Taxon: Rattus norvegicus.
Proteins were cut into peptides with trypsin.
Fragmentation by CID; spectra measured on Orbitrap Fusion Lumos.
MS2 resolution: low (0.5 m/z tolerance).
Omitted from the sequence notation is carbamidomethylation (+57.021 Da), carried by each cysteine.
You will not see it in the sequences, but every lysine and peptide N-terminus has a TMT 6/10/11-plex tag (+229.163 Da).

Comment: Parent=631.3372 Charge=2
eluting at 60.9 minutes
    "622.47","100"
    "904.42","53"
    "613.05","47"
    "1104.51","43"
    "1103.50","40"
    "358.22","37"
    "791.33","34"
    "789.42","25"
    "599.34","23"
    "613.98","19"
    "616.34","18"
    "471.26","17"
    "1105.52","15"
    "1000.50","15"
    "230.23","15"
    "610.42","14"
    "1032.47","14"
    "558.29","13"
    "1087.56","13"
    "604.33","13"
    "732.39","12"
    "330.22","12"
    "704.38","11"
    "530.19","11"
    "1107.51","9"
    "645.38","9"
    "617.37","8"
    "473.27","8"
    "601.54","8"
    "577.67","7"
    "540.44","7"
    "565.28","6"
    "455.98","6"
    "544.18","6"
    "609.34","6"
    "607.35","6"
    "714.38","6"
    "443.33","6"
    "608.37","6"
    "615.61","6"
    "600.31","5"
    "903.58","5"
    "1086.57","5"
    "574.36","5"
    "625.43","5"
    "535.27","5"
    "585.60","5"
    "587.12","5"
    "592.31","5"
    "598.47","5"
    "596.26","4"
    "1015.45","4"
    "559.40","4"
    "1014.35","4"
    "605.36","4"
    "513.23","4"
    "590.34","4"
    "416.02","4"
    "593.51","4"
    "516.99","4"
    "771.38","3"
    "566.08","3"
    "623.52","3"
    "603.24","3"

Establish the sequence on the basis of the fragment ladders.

In neutral form, the 2+ precursor at m/z 631.3372 has a mass of 1260.660 Da.

The y ions, taken from the C-terminus, build up from water plus a proton (19.018):
y? 473.27: +454.25 = a gap, perhaps K(+229.16) + P
y? 530.19: +56.92 = G
y? 704.38: +174.19 = a mass that would fit S + S
y? 791.33: +86.95 = S
y? 904.42: +113.09 = L/I
Last y ion to whole peptide (MH+): 357.25 = Q with the terminal +229.16

From a start of one proton (1.007), the b ions read from the N-terminal end:
b1 358.22: +357.21 = Q with the terminal +229.16
b2 471.26: +113.04 = L/I
b3 558.29: +87.03 = S
b4 645.38: +87.09 = S
b5 732.39: +87.01 = S
b6 789.42: +57.03 = G
b8 1000.50: +211.08 = a gap, perhaps N + P
b9 1087.56: +87.06 = S
What remains between the final b ion and the whole peptide (MH+, less water)? 156.10 = R

That gives QLSSSG[211.08]SR; these steps do not settle the rest. Read L as L or I.

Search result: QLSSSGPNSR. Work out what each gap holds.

The gap of 211.08 is PN, calculated 211.096.
Total: 1260.663 Da calculated, 1260.660 Da from the precursor.

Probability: 99%
Matched peaks: 330.22 a1 | 358.22 b1 | 443.33 a2 | 471.26 b2 | 473.27 y4 | 513.23 y5-17 | 530.19 y5 | 540.44 b3-18 | 558.29 b3 | 559.40 b3 13C | 599.34 y6-18 | 622.47 precursor-18^2 | 645.38 b4 | 704.38 y7 | 714.38 b5-18 | 732.39 b5 | 771.38 b6-18 | 789.42 b6 | 791.33 y8 | 904.42 y9 | 1000.50 b8 | 1087.56 b9